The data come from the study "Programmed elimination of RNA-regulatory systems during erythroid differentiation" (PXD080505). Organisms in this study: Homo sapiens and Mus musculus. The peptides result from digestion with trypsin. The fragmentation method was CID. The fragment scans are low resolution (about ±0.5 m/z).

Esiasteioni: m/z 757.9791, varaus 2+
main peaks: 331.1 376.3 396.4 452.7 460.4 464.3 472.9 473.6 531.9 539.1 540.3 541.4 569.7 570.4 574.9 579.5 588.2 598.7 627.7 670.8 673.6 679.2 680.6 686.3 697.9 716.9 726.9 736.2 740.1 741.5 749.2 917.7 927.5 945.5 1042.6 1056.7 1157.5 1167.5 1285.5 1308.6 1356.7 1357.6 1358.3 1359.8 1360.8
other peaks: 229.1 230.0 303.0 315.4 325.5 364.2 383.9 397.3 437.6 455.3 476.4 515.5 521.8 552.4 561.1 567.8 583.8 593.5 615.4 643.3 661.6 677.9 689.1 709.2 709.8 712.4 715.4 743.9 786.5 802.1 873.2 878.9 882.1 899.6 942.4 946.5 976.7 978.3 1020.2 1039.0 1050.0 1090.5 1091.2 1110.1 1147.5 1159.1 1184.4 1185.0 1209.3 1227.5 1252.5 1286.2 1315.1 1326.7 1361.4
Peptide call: [+229.1629]-TQEK[+229.1629]PPK[+229.1629] - confident, 99%
Modified residues: a TMT 6/10/11-plex tag on the N-terminus, a TMT 6/10/11-plex tag on K4 and a TMT 6/10/11-plex tag on K7
Error: -0.0 ppm
Share of listed intensity explained: 29%
Precursor neutral mass: 1513.944 Da
Residues whose order the peaks leave open: none
Ions assigned: 376.3 y1, 570.4 y3, 927.5 y4, 1056.7 y5, 331.1 b1, 588.2 b3, 945.5 b4, 1042.6 b5, 455.3 y2-H2O, 552.4 y3-H2O, 303.0 a1, 464.3 y4++ or b4-H2O++, 749.2 prec-H2O++, 946.5 b4 M+1